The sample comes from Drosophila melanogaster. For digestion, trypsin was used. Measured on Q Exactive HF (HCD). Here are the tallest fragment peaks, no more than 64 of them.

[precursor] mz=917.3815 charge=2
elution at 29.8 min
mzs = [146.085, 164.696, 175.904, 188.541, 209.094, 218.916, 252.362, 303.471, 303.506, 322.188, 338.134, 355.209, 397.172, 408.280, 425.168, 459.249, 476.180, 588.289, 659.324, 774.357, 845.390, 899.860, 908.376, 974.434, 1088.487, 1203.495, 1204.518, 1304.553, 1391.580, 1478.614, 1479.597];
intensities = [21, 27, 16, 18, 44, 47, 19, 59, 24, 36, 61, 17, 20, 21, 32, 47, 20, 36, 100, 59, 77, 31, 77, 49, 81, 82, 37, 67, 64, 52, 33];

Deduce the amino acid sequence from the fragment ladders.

Precursor m/z = 917.3815, charge = 2+, neutral mass = 1832.748 Da.

Reading from the C-terminal end, the y series starts at water plus a proton (19.018):
y2 322.188: +303.170 = a gap that fits F + R (order open)
y3 459.249: +137.061 = H
y4 588.289: +129.040 = E
y5 659.324: +71.035 = A
y6 774.357: +115.033 = D
y7 845.390: +71.033 = A
y8 974.434: +129.044 = E
y9 1088.487: +114.053 = N
y10 1203.495: +115.008 = D
y11 1304.553: +101.058 = T
y12 1391.580: +87.027 = S
y13 1478.614: +87.034 = S
What remains between the final y ion and the whole peptide (MH+)? 355.14 = a gap of unknown composition

That gives [gap 355.14]SSTDNEADAEH[gap 303.170]; these steps do not settle the rest.

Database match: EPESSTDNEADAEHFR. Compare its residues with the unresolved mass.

355.14: EPE, 355.138 by calculation
303.170: FR, 303.170 by calculation
Peptide mass: 1832.745 Da (calculated).

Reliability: 0.99
Ion assignments:
mz,ion
209.09,b2-H2O
322.19,y2
338.13,b3-H2O
425.17,b4-H2O
459.25,y3
588.29,y4
659.32,y5
774.36,y6
845.39,y7
908.38,p-H2O^2+
974.43,y8
1088.49,y9
1203.50,y10
1304.55,y11
1391.58,y12
1478.61,y13